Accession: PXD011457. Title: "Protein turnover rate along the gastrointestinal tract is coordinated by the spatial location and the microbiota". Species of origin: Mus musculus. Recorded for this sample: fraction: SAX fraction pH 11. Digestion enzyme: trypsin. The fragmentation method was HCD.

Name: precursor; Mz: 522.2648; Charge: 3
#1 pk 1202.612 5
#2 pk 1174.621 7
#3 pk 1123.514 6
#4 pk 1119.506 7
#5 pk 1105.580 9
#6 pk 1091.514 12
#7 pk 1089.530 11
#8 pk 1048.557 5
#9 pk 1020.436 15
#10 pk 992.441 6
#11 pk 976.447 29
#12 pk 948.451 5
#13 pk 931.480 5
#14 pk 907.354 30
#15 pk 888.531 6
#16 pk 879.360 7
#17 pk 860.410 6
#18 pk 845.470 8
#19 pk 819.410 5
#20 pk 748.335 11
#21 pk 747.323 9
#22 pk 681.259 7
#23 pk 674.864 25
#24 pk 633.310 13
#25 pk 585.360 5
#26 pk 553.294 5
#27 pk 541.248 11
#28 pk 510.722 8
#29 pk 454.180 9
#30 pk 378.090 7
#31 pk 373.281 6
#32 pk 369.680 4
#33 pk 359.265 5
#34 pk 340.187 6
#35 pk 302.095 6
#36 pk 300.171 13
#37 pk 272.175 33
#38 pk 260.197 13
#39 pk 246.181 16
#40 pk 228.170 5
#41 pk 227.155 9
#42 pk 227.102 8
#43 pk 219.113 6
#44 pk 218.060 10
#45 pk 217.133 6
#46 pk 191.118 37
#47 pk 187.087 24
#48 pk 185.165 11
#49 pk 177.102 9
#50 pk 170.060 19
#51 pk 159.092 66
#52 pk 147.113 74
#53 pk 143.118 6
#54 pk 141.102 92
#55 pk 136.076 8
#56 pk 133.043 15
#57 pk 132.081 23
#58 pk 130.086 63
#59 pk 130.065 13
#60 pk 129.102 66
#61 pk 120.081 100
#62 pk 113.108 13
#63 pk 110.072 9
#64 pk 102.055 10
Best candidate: LWC(cam)GC(cam)FRPELVK, probability 0.98
Theoretical neutral mass: 1563.7690 Da; Matched intensity: 47%; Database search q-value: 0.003; From protein: Aldo-keto reductase family 1, member C12 (Akr1c12, Q91X42); Residues: 85-96; Organism: Mus musculus; Stretches of unproven order: L1-W2, F6-R7, P8-E9
Fragment ions: [(102.055, "E immonium"), (120.081, "F immonium"), (129.102, "y1-H2O"), (130.086, "y1-NH3"), (133.043, "C(cam) immonium"), (147.113, "y1"), (159.092, "W immonium"), (228.170, "y2-H2O"), (246.181, "y2"), (272.175, "a2"), (300.171, "b2"), (340.187, "internal-PEL"), (359.265, "y3"), (378.090, "internal-C(cam)GC(cam)"), (553.294, "y9 2+"), (585.360, "y5"), (633.310, "y10 2+"), (888.531, "y7"), (1048.557, "y8"), (1105.580, "y9")]